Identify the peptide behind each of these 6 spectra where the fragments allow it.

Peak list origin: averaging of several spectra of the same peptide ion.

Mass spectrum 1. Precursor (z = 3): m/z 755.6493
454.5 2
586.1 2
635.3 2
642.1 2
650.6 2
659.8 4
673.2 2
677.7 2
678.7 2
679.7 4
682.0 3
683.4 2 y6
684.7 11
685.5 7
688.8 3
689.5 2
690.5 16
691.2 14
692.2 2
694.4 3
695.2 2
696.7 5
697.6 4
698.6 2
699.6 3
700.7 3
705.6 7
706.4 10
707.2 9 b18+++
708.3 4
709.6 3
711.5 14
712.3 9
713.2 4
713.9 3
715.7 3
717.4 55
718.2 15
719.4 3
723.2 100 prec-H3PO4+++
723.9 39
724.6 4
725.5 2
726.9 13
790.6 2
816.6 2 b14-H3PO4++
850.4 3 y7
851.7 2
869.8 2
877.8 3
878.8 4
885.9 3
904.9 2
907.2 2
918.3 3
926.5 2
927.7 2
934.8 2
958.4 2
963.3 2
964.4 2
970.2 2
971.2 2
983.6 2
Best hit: NNALHKNDS[+79.9663]NNLS[+79.9663]FSSSQK [0.45] or NNALHKNDS[+79.9663]NNLSFSS[+79.9663]SQK [0.15] or NNALHKNDS[+79.9663]NNLSFSSS[+79.9663]QK [0.15] or NNALHKNDS[+79.9663]NNLSFS[+79.9663]SSQK [0.15]
Localization is not certain.

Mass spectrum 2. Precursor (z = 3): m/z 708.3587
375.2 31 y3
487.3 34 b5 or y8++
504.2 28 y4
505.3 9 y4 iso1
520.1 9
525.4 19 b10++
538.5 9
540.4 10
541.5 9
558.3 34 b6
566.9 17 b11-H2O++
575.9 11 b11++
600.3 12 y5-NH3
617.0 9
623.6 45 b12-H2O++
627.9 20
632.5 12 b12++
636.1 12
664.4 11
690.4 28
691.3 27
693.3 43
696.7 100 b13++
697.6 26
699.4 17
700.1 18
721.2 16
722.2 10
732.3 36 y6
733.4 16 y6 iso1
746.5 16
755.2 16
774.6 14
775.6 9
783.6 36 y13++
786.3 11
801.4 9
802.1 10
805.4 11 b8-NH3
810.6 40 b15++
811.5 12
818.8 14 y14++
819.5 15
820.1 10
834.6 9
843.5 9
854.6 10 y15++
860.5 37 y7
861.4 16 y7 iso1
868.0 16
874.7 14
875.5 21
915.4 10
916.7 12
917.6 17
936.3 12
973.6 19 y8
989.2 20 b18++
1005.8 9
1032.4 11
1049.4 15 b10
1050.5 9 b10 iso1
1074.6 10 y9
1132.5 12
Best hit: ISNTAAYTNITLQDIENNK [0.99]
Backbone bonds with an ion: 10 of 18
Order not shown by the fragments: I1-T4, Y7-I10, D14-I15

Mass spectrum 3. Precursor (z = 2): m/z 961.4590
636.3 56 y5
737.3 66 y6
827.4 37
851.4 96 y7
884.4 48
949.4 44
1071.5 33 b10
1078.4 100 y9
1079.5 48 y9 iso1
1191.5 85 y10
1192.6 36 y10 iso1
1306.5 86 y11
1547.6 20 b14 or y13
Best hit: LGGM[+15.9949]IQDLINNTNM[+15.9949]NNK [0.90]
Backbone bonds with an ion: 6 of 16
Order not shown by the fragments: L1-Q6, I9-N10, N13-K17

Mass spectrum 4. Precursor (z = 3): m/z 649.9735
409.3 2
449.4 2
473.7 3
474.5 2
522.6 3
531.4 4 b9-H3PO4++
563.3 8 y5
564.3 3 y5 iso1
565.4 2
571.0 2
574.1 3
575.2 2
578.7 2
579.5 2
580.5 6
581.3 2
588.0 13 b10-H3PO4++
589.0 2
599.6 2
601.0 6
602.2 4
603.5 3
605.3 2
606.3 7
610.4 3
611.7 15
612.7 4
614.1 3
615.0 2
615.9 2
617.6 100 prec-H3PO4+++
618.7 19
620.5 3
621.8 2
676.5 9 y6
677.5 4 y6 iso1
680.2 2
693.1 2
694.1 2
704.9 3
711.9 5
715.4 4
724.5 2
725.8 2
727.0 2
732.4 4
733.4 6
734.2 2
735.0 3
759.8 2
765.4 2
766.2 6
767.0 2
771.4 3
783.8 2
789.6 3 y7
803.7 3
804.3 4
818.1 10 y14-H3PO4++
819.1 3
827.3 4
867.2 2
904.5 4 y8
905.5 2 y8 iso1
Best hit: SKS[+79.9663]KEQFEDIINSNTK [0.50] or S[+79.9663]KSKEQFEDIINSNTK [0.50]
Localization is not certain.

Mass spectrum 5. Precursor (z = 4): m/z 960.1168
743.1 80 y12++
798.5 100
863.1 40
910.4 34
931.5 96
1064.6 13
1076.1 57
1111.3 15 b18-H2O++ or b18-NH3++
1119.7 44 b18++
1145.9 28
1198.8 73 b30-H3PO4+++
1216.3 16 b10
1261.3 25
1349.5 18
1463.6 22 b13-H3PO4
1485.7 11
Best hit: KRDDYS[+79.9663]NAADDDDHEHHHDHSNNSNYYNDEK [0.25] or KRDDYSNAADDDDHEHHHDHSNNS[+79.9663]NYYNDEK [0.10] or KRDDYSNAADDDDHEHHHDHS[+79.9663]NNSNYYNDEK [0.10] or another sequence or form [0.55]
Localization is not certain.

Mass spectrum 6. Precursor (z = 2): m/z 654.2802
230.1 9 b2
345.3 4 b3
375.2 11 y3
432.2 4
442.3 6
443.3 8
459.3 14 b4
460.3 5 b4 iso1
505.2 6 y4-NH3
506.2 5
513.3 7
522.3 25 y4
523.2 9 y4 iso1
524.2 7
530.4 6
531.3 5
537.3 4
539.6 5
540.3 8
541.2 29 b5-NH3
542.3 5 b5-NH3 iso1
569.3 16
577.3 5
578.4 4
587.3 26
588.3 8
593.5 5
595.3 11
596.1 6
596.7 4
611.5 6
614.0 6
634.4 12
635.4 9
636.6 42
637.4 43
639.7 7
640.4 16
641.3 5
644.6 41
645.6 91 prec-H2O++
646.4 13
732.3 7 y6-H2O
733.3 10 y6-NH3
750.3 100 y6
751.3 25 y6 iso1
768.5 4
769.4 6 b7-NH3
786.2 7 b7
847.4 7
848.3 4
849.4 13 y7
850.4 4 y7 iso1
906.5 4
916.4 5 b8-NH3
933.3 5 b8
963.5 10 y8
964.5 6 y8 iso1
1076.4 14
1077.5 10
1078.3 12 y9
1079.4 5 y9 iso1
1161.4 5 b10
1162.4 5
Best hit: DNDNVVEM[+15.9949]NNK [0.99]
Backbone bonds with an ion: 7 of 10
Order not shown by the fragments: D1-N2, V6-E7

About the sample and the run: Source organism: Plasmodium falciparum. The technique used to fragment the peptides was CID. MS2 resolution: low (0.5 m/z tolerance).